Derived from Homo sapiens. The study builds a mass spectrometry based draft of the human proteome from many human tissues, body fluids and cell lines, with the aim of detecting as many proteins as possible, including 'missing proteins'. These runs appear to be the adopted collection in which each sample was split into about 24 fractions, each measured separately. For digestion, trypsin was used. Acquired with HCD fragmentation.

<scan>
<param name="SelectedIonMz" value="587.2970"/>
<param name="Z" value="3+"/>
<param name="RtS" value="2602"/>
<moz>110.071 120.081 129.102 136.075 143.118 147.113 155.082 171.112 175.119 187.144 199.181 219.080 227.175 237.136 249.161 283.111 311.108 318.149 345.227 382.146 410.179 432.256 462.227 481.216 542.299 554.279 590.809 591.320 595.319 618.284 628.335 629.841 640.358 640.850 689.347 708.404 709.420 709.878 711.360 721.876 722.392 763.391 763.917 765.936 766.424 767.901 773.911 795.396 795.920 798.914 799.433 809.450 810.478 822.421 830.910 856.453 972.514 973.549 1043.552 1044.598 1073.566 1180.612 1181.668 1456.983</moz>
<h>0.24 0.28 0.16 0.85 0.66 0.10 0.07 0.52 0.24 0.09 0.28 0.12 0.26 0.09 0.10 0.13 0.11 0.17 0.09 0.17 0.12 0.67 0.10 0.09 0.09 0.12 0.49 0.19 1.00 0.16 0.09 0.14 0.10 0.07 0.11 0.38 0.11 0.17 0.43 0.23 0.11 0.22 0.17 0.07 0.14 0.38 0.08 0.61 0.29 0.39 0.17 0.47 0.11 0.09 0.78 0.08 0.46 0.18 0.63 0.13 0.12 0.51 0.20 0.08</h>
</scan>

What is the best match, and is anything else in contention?
VAM(ox)YVHAYTLYSAVR
Assignment confidence: 0.99

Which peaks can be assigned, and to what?
595.319 y5
136.075 imm(Y)
830.910 y14^2
432.256 y4
143.118 a2
1043.552 y9
795.396 y13^2
171.112 b2
1180.612 y10
590.809 y10^2
809.450 y7
972.514 y8
798.914 y14-CH4SO^2
708.404 y6
175.119 y1
110.071 imm(H)
721.876 y12^2
763.391 y13-CH4SO^2
318.149 b3
382.146 AM(ox)Y internal
283.111 M(ox)Y-CO internal
219.080 AM(ox) internal
554.279 y14^3
311.108 M(ox)Y internal
237.136 VH internal
481.216 b4
345.227 y3